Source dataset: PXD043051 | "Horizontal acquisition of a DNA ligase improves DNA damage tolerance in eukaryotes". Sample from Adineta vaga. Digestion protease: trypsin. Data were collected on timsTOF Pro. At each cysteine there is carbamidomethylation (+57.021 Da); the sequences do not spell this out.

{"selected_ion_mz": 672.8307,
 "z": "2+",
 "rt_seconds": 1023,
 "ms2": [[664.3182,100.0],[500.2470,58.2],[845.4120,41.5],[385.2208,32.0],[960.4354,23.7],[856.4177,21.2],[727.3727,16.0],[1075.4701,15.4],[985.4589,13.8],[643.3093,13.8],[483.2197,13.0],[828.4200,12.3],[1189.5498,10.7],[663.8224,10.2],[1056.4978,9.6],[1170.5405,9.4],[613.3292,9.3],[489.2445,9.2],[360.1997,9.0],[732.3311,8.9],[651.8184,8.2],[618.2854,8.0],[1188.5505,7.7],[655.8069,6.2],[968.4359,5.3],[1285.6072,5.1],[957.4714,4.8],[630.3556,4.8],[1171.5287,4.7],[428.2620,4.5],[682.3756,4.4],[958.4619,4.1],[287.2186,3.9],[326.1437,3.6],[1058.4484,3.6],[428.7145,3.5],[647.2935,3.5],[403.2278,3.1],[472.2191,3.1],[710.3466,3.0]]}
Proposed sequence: RIDDLNEEANR, 0.99
Modifications: none; Calculated mass: 1343.6430 Da; Mass error: +2.9 ppm; Backbone bonds with an ion: 10 of 10; Residues the ladder does not order: none
Interpreted peaks:
precursor-NH3²⁺: 664.3182
b(4): 500.2470
y(7): 845.4120
b(3): 385.2208
y(8): 960.4354
b(7): 856.4177
b(6): 727.3727
y(9): 1075.4701
b(8): 985.4589
b(4)-NH3: 483.2197
a(7): 828.4200
y(10) 13C: 1189.5498
precursor-H2O²⁺: 663.8224
b(9): 1056.4978
b(10): 1170.5405
b(5): 613.3292
y(4): 489.2445
y(3): 360.1997
y(6): 732.3311
y(5): 618.2854
y(10): 1188.5505
b(8)-NH3: 968.4359
a(8): 957.4714
y(10)-NH3: 1171.5287
y(9)-NH3: 1058.4484
b(7)²⁺: 428.7145
y(4)-NH3: 472.2191
b(6)-NH3: 710.3466